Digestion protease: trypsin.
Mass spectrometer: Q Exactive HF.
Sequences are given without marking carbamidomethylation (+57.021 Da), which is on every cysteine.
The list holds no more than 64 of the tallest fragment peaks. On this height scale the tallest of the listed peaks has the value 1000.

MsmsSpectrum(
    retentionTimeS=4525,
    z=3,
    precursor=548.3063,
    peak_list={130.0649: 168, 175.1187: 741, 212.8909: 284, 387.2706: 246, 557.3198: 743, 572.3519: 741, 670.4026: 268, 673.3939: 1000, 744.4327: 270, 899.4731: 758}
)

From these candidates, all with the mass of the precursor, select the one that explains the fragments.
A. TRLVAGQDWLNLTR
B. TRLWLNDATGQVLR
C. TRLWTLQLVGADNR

B, which is TRLWLNDATGQVLR. Matched fragment ions of the b and y series: 1 for A, 8 for B and 2 for C.

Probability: 0.99
Peak annotations: 175.12 -> y1 | 387.27 -> y3 | 557.32 -> b4 | 572.35 -> y5 | 670.40 -> b5 | 673.39 -> y6 | 744.43 -> y7 | 899.47 -> b7